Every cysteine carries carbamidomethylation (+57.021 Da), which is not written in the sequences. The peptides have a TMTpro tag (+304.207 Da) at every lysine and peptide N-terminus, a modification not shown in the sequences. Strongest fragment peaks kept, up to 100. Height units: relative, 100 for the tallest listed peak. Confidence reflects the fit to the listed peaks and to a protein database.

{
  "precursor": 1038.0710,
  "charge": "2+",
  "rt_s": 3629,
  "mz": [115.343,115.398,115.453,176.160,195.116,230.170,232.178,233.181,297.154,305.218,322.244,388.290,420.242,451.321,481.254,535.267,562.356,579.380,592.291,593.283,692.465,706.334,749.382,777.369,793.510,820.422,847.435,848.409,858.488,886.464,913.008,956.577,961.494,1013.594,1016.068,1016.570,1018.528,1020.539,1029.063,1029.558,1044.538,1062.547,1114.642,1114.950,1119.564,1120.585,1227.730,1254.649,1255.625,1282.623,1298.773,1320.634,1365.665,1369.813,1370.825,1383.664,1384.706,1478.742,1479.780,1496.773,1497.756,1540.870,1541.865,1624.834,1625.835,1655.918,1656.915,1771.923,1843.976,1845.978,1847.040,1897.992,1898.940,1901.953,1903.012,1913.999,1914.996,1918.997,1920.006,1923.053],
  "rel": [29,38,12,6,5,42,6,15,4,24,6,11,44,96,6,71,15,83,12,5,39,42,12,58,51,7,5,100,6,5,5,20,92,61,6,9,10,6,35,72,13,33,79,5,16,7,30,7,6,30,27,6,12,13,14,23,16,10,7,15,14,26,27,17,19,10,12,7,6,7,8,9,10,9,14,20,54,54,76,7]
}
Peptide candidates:
- DDGNAAITGYTIQK (99%)
Modifications: only the fixed ones
Chemical formula: C78[13C]14H149N19[15N]4O30
Theoretical neutral mass: 2074.1192 Da
Mass error: +4.0 ppm
Intensity explained: 71%
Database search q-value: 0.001
Organism: Homo sapiens
Observed mass: 2074.127 Da
Fragment matches: y1 +K = 451.321, y2 +Q = 579.380, y3 +I = 692.465, y4 +T = 793.510, y5 +Y = 956.577, y6 +G = 1013.594, y7 +T = 1114.642, y8 +I = 1227.730, y9 +A = 1298.773, y10 +A = 1369.813, y12 +GN = 1540.870, y13 +D = 1655.918, b1 +D = 420.242, b2 +D = 535.267, b3 +G = 592.291, b4 +N = 706.334, b5 +A = 777.369, b6 +A = 848.409, b7 +I = 961.494, b8 +T = 1062.547, b9 +G = 1119.564, b10 +Y = 1282.623, b11 +T = 1383.664, b12 +I = 1496.773, b13 +Q = 1624.834, y2-NH3 = 562.356, b8-H2O = 1044.538, b11-H2O = 1365.665, b12-H2O = 1478.742, a5 = 749.382, a6 = 820.422, precursor-H2O^2 = 1029.063, precursor-NH3^2 = 1029.558, cleaved tag = 305.218, b9 isotope = 1120.585, y10 isotope = 1370.825, b12 isotope = 1497.756, y12 isotope = 1541.865, b13 isotope = 1625.835, y13 isotope = 1656.915

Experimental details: The sample originates from Homo sapiens. Cell pellets lysed in CHAPS buffer; HLA-I complexes immunoprecipitated with W6/32 on magnetic protein A beads; acid elution, C18 cleanup, stepwise acetonitrile fractions pooled into three pools; nanoLC C18 90-min gradient, Orbitrap Exploris 480 DDA, HCD. Sample details: strain: BT245; material: cells; genotype: H3K27M mutant (parental); health: diffuse midline glioma, H3K27-altered; treatment: untreated; medium: tumour stem medium; extract: HLA class I immunoprecipitation (W6/32). Proteolysis was carried out with trypsin. The mass spectrometer used was Orbitrap Exploris 480, with HCD as the fragmentation method.